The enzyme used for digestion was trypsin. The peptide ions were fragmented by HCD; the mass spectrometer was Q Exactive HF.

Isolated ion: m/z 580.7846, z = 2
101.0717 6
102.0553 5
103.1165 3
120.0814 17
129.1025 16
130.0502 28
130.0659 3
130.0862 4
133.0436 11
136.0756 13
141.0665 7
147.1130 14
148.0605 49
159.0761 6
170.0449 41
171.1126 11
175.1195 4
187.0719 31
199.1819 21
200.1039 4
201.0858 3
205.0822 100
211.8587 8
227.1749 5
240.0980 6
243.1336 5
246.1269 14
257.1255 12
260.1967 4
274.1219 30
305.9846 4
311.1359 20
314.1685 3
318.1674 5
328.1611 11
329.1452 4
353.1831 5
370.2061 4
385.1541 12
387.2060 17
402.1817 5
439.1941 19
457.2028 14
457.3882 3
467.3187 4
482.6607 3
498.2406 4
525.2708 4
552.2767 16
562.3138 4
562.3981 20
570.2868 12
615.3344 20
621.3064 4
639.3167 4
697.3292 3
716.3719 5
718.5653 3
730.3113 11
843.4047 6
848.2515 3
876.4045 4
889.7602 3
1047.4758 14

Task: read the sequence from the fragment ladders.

Precursor m/z 580.7846, charge 2+, neutral mass 1159.555 Da.

With water plus a proton (19.018) as the starting point, the y ladder from the C-terminus reads:
y1 148.0605: +129.0427 = E
y2 205.0822: +57.0217 = G
y3 318.1674: +113.0852 = L/I
Beyond the last y ion, up to the whole peptide (MH+): 842.39 = a stretch that the mass alone does not identify

Here is the b series, read from the N-terminus and starting from a proton (1.007):
b2 201.0858: +200.0785 = a gap that may be A + E (this step gives no order)
b3 329.1452: +128.0594 = Q
b4 457.2028: +128.0576 = Q
b5 570.2868: +113.0840 = L/I
b6 730.3113: +160.0245 = C(+57.02)
b7 843.4047: +113.0934 = L/I
Beyond the last b ion, up to the whole peptide (MH+, less water): 299.15 = a gap that may be L/I + W (this step gives no order)

So far the sequence reads [200.0785]QQLC[Carbamidomethyl]LLGE, with masses in place of the unread parts. Each L may be isoleucine.

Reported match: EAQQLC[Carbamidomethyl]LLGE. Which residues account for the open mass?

200.0785: EA, 200.080 by calculation
The peptide's calculated mass is 1159.554 Da.

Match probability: 99%
Peak annotations: 101.0717 [Imm-Q], 102.0553 [a1], 130.0502 [y1-H2O], 133.0436 [Imm-C(cam)], 148.0605 [y1], 171.1126 [int LG], 187.0719 [y2-H2O], 199.1819 [int LL-CO], 200.1039 [int AQ], 201.0858 [b2], 205.0822 [y2], 227.1749 [int LL], 246.1269 [int LC[Carbamidomethyl]-CO], 257.1255 [int QQ], 274.1219 [int LC[Carbamidomethyl]], 311.1359 [b3-H2O], 318.1674 [y3], 328.1611 [int AQQ], 329.1452 [b3], 370.2061 [int QQL], 387.2060 [int LC[Carbamidomethyl]L], 402.1817 [int QLC[Carbamidomethyl]], 439.1941 [b4-H2O], 457.2028 [b4], 552.2767 [b5-H2O], 570.2868 [b5], 730.3113 [b6], 843.4047 [b7]